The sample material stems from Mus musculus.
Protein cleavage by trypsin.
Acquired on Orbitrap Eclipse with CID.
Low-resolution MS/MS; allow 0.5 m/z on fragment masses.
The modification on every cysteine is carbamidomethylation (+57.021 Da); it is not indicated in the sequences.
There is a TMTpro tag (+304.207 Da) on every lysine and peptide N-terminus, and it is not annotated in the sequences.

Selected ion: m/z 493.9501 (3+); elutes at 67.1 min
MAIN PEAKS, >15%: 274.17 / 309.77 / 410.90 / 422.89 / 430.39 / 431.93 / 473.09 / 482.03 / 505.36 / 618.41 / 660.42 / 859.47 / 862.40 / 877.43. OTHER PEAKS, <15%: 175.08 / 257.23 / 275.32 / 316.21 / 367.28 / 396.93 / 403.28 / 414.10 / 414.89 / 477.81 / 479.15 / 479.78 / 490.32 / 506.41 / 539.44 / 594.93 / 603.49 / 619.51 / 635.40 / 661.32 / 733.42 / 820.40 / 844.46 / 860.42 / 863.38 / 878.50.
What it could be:
1) TVLDSGISEVR, confident
Modifications: only the fixed ones
Precursor mass error: +1.3 ppm
Explained intensity: 86%
Organism: Mus musculus
Order taken from the database: T1-V2
Peaks accounted for:
175.08: y1 +R
274.17: y2 +V
403.28: y3 +E
490.32: y4 +S
603.49: y5 +I
660.42: y6 +G
862.40: y8 +DS
431.93: y8++
505.36: b2 +TV
618.41: b3 +L
309.77: b3++
733.42: b4 +D
367.28: b4++
820.40: b5 +S
410.90: b5++
877.43: b6 +G
539.44: b8++ +IS
257.23: y2-NH3
844.46: y8-H2O
422.89: y8-H2O++
859.47: b6-H2O
430.39: b6-H2O++
594.93: b9-H2O++
506.41: b2 isotope
619.51: b3 isotope
661.32: y6 isotope
860.42: b6-H2O isotope
863.38: y8 isotope
878.50: b6 isotope